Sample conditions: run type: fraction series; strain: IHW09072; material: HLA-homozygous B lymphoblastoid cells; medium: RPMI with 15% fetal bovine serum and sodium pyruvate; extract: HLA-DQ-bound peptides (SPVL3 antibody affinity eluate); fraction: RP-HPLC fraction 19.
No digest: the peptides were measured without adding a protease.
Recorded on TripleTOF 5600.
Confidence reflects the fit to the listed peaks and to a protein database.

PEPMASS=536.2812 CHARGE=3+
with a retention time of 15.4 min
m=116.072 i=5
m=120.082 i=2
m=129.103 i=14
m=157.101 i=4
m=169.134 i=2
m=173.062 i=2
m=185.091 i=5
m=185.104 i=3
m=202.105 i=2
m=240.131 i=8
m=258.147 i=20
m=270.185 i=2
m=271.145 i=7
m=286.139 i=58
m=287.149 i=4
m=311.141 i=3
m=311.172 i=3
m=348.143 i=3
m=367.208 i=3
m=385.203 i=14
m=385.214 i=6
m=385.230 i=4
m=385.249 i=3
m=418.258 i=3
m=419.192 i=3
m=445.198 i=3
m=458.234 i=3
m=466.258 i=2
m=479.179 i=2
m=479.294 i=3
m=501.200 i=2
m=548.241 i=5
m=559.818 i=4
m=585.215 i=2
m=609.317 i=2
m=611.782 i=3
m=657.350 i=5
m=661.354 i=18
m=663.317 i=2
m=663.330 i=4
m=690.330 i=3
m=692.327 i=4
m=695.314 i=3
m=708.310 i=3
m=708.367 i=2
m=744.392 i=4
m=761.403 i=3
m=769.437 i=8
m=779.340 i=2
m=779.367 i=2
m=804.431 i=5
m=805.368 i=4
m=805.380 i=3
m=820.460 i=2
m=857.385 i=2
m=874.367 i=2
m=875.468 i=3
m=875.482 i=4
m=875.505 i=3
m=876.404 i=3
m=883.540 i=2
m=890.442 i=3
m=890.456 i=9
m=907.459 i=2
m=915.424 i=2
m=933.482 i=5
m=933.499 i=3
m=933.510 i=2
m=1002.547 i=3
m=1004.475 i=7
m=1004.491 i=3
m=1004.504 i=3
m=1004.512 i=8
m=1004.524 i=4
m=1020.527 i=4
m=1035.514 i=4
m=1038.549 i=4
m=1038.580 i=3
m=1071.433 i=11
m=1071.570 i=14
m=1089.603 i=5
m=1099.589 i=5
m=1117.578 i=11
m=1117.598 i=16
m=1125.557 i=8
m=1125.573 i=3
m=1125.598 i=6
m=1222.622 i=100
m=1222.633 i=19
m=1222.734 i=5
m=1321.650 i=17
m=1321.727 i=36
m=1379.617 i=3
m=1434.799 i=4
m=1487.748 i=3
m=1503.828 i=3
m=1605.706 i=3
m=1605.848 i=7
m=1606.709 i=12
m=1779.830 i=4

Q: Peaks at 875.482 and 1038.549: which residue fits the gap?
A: That is a gap of 163.067, so it matches tyrosine (Y) (residue mass 163.063).

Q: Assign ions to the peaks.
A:
y4 418.258
y7 +EKE 804.431
y8 +A 875.482
y9 +Y 1038.549
y10 +S 1125.573
y11 +P 1222.633
y12 +V 1321.727
y12(2+) 661.354
y13 +L 1434.799
b2 +DG 173.062
b3 +L 286.139
b4 +V 385.203
y9-H2O 1020.527
b4-H2O 367.208
a3 258.147
internal GLV 270.185
internal PSYA 419.192
internal PSYAE 548.241

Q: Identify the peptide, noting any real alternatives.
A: DGLVPSYAEKEAKIS [99%]

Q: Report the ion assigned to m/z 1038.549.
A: m/z: 1038.549 | Ion: y9 | Description: the last 9 residues (YAEKEAKIS), charge 1+

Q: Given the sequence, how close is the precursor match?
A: The calculated m/z equals 536.2823; accordingly, the error equals -2.0 ppm.

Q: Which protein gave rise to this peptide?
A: Anthrax toxin receptor 2 (ANTXR2, P58335), residues 152 to 166.